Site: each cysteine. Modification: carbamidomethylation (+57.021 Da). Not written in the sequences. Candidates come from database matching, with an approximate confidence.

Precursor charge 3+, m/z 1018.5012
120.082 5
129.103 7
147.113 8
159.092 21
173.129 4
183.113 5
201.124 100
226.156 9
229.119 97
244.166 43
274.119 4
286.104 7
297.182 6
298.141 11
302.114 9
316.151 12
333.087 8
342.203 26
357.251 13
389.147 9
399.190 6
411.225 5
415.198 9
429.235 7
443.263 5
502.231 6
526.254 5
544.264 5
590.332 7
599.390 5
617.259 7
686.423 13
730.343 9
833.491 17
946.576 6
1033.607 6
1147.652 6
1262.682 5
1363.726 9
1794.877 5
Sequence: DLLSDWLDSTLGCDVTDNSIFSK(+114.04)LPK
Certainty: confident
Modifications: a diglycine remnant of ubiquitin on K23 | Elemental formula: C133H209N33O47S | Precursor error: +3.9 ppm | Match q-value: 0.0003 | Source protein: Cysteine--tRNA ligase, cytoplasmic (CARS1, P49589) | Species: Homo sapiens | Neutral mass: 3052.482 Da
Matched peaks: {"a2": 201.124, "b2": 229.119, "y2": 244.166, "b3": 342.203, "immonium W": 159.092, "y6": 833.491, "y5": 686.423, "y3": 357.251, "LSD internal": 316.151, "LSD-H2O internal": 298.141, "SDW internal": 389.147, "DWL internal": 415.198, "y11": 1363.726, "y2-H2O": 226.156, "DW internal": 302.114, "b6": 730.343, "y1": 147.113, "GCD internal": 333.087, "IFSK(+114.04) internal": 590.332, "y1-H2O": 129.103, "b4": 429.235, "y9": 1147.652, "LSDW internal": 502.231, "y8": 1033.607, "y7": 946.576, "y10": 1262.682, "b4-H2O": 411.225, "y15": 1794.877, "y4": 599.390, "immonium F": 120.082, "SK(+114.04)L internal": 443.263, "b5": 544.264, "b5-H2O": 526.254, "DW-CO internal": 274.119}

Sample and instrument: Organism: Homo sapiens. The sample: strain: U2OS; material: cells; treatment: MG132 (proteasome inhibitor); dose: 10 µM; time: 4 h; medium: DMEM with 10% fetal bovine serum; extract: diGly (K-ε-GG) antibody enrichment; fraction: pool P2. Digestion protease: trypsin. Mass spectrometer Q Exactive, fragmentation HCD.